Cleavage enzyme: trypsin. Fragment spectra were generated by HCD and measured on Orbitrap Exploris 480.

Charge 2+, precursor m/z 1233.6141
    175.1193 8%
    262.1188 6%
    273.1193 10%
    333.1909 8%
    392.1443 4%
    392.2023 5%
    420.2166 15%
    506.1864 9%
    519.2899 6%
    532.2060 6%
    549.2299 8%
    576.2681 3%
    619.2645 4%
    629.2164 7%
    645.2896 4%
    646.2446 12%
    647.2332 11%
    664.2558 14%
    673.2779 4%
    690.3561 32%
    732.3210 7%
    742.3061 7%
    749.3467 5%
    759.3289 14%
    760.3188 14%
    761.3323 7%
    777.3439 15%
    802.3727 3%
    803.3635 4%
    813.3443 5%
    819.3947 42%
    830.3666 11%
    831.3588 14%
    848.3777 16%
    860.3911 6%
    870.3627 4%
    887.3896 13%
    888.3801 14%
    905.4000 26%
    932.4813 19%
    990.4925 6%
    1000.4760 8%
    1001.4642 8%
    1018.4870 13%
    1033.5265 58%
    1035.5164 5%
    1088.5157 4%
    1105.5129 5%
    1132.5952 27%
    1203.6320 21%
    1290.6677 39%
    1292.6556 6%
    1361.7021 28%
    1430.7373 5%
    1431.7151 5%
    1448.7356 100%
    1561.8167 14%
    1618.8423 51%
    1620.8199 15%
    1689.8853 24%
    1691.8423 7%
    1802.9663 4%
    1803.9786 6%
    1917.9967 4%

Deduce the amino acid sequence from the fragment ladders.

Precursor (2+) at m/z 1233.6141: neutral mass 2465.214 Da.

y ladder (C-terminus first), start = water + proton (19.018):
y1 175.1193: +156.1015 = R
y3 333.1909: +158.0716 = a gap, perhaps A + S, or G + T
y4 420.2166: +87.0257 = S
y5 519.2899: +99.0733 = V
y7 690.3561: +171.0662 = a gap, perhaps G + N
y8 819.3947: +129.0386 = E
y9 932.4813: +113.0866 = L/I
y10 1033.5265: +101.0452 = T
y11 1132.5952: +99.0687 = V
y12 1203.6320: +71.0368 = A
y13 1290.6677: +87.0357 = S
y14 1361.7021: +71.0344 = A
y15 1448.7356: +87.0335 = S
y16 1561.8167: +113.0811 = L/I
y17 1618.8423: +57.0256 = G
y18 1689.8853: +71.0430 = A
y19 1802.9663: +113.0810 = L/I
y20 1917.9967: +115.0304 = D
Delta (MH+ - last y): 548.22 = a gap (residues unknown)

b ions: N-terminus first, starting mass one proton (1.007):
b? 273.1193: +272.1120 = a gap (residues unknown)
b? 549.2299: +276.1106 = a gap, perhaps E + F
b? 664.2558: +115.0259 = D
b? 777.3439: +113.0881 = L/I
b? 848.3777: +71.0338 = A
b? 905.4000: +57.0223 = G
b? 1018.4870: +113.0870 = L/I
b? 1105.5129: +87.0259 = S

Sequence with mass gaps: (272.1120 Da)(276.1106 Da)DLAGLSASAVTLE(171.0662 Da)VS(158.0716 Da)R. Any L could be I.

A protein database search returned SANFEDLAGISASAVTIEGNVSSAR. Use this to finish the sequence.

272.1120: SAN, 272.112 by calculation
276.1106: FE, 276.111 by calculation
171.0662: GN, 171.064 by calculation
158.0716: SA, 158.069 by calculation
Calculated mass 2465.203 Da; observed 2465.214 Da.

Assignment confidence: 0.99
Ions assigned: y1 at 175.1193 | y3 at 333.1909 | y4 at 420.2166 | y5 at 519.2899 | y7 at 690.3561 | y8 at 819.3947 | y9 at 932.4813 | y10 at 1033.5265 | y11 at 1132.5952 | y12 at 1203.6320 | y13 at 1290.6677 | y14 at 1361.7021 | y15 at 1448.7356 | y16 at 1561.8167 | y17 at 1618.8423 | y18 at 1689.8853 | y19 at 1802.9663 | y20 at 1917.9967 | b3 at 273.1193 | b5 at 549.2299 | b6 at 664.2558 | b7 at 777.3439 | b8 at 848.3777 | b9 at 905.4000 | b10 at 1018.4870 | b11 at 1105.5129 | y8-NH3 at 802.3727 | y15-H2O at 1430.7373 | y15-NH3 at 1431.7151 | b5-NH3 at 532.2060 | b6-H2O at 646.2446 | b6-NH3 at 647.2332 | b7-H2O at 759.3289 | b7-NH3 at 760.3188 | b8-H2O at 830.3666 | b8-NH3 at 831.3588 | b9-H2O at 887.3896 | b9-NH3 at 888.3801 | b10-H2O at 1000.4760 | b10-NH3 at 1001.4642 | a7 at 749.3467 | a10 at 990.4925 | internal NF at 262.1188 | internal FED at 392.1443 | internal NFED at 506.1864 | y19 isotope at 1803.9786